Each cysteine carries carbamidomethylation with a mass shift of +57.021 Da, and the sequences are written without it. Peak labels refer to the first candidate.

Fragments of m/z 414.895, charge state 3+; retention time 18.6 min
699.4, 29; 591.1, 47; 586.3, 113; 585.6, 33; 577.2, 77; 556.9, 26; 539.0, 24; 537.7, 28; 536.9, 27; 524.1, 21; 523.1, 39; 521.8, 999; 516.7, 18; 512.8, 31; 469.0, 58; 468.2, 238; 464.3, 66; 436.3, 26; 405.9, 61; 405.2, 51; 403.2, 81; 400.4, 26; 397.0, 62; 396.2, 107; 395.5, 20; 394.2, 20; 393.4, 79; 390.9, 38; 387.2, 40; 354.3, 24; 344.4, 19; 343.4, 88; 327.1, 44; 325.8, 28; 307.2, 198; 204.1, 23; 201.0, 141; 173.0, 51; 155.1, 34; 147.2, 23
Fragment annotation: 147.2 [y1 +K], 343.4 [y6(2+)], 464.3 [y8(2+) +LE], 521.8 [y9(2+) +D], 586.3 [y10(2+) +E], 201.0 [b2 +AE]
Peptide matches:
  AEDLETRLPAK, probability 0.98
Formula: C53H91N15O19 | Calculated mass: 1241.6616 Da | Intensity explained: 45% | Bond coverage: 5 of 10 | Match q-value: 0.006 | From protein: Pyruvate-ferredoxin/flavodoxin oxidoreductase (C8U37_108128, A0A2T5IL92) | Protein's organism: Trichococcus patagoniensis | Observed mass: 1241.663 Da | Residues the ladder does not order: L4-E5, T6-A10

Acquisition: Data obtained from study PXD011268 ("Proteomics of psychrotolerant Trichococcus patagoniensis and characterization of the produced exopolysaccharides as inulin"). Organism of origin: Trichococcus patagoniensis. The sample: strain: DSM 18806T; material: cells; treatment: growth at 30 °C; extract: French press lysate, in-gel tryptic digest; fraction: gel slice d. enzyme=trypsin. The instrument was LTQ Orbitrap, and the fragmentation method was CID. Fragment m/z values are accurate only to about 0.5.